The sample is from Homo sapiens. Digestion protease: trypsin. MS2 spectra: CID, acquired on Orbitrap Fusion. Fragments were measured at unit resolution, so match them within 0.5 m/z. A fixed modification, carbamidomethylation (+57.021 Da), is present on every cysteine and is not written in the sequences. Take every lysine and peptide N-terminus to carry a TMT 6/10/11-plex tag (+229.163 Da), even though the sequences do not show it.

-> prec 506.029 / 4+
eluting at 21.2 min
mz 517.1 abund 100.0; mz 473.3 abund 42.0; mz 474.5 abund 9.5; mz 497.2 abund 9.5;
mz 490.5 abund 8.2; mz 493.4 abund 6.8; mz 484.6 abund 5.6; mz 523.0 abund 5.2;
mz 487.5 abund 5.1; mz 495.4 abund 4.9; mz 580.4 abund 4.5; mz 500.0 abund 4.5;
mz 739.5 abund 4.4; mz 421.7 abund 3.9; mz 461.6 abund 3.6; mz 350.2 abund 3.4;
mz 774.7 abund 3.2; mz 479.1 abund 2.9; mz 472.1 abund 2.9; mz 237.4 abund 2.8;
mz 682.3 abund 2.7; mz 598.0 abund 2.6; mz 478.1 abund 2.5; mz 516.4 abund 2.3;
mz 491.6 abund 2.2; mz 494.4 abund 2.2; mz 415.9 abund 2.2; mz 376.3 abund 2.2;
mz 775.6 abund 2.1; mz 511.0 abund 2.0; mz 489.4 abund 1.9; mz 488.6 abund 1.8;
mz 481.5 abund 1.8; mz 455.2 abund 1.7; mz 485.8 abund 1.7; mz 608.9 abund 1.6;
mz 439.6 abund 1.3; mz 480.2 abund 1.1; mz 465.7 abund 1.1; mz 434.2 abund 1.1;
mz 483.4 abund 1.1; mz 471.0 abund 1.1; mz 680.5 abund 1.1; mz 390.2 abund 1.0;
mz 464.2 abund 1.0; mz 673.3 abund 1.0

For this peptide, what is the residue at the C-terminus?
Residue: lysine (K).

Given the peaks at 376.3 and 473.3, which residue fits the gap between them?
The observed gap, 97.0, agrees with the residue mass of proline (P), 97.1.

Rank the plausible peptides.
#1 DENKVDGM(ox)NAPK, 0.99

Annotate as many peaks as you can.
376.3 (y1); 473.3 (y2); 517.1 (y10^3); 523.0 (b5^2); 580.4 (b6^2); 739.5 (b9^2); 474.5 (y2 isotope)